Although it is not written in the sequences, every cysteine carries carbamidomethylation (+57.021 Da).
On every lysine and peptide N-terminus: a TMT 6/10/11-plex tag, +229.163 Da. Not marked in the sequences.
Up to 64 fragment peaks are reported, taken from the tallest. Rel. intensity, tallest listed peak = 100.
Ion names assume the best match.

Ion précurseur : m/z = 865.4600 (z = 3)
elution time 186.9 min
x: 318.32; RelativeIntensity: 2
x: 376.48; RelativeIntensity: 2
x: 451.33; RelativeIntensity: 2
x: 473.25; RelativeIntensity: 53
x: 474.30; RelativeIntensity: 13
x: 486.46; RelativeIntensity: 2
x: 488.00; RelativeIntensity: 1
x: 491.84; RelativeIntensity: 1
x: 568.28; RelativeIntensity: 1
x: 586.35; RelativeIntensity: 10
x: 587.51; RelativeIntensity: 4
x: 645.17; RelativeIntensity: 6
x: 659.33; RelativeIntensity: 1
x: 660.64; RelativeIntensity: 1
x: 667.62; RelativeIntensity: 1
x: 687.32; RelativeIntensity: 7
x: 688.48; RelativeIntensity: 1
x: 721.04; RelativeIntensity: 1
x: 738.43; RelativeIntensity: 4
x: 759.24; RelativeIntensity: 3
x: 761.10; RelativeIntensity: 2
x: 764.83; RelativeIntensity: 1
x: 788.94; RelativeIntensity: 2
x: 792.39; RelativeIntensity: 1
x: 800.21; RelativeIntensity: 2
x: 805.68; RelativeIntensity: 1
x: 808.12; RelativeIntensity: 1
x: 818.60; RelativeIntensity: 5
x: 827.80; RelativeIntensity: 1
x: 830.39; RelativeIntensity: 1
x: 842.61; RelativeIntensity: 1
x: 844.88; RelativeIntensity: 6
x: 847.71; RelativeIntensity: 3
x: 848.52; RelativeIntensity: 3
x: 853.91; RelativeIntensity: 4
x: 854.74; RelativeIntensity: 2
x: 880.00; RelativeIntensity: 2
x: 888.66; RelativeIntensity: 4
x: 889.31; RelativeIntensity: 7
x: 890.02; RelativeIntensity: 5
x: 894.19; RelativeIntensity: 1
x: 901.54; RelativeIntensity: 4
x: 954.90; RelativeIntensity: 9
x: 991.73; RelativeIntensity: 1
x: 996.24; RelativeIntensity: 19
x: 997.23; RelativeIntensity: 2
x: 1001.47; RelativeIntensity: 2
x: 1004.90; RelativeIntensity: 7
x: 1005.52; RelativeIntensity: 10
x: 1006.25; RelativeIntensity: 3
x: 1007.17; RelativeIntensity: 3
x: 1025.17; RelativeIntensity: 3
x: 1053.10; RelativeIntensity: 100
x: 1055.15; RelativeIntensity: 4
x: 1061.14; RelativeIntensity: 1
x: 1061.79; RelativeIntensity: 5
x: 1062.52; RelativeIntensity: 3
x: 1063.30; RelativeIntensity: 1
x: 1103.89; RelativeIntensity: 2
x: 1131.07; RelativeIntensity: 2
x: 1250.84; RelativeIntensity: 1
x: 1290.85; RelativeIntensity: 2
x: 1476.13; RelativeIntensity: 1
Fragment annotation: {"y2": 473.25, "y3": 586.35, "y4": 687.32, "y5": 818.60, "y13++": 847.71, "b5": 759.24, "b7": 901.54, "b11++": 645.17, "b12++": 738.43, "b16++": 954.90, "b17++": 1004.90, "b18++": 1061.79, "b17-H2O++": 996.24, "y2 isotope": 474.30, "y3 isotope": 587.51, "y4 isotope": 688.48}
Possible peptides:
1. LSETVAAAMDAWTEAMTLPK (0.99)
PTMs: only the fixed ones
Calculated monoisotopic mass: 2593.3537 Da
Mass error: +1.7 ppm
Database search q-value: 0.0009
Source protein: Myotubularin-related protein 2 (PAPYR_3456, A0ABQ8UMM0)
Position in protein: 2174-2193
Species: Paratrimastix pyriformis
Precursor neutral mass: 2593.358 Da

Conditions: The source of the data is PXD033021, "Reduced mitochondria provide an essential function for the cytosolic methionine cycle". Source species: Paratrimastix pyriformis. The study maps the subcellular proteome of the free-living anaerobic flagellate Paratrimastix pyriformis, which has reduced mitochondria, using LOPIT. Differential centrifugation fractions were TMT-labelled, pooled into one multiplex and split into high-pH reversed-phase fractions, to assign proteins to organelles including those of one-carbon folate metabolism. Proteins were cut into peptides with trypsin. How were the spectra acquired? On Orbitrap Fusion, using CID. The fragment scans are low resolution (about ±0.5 m/z).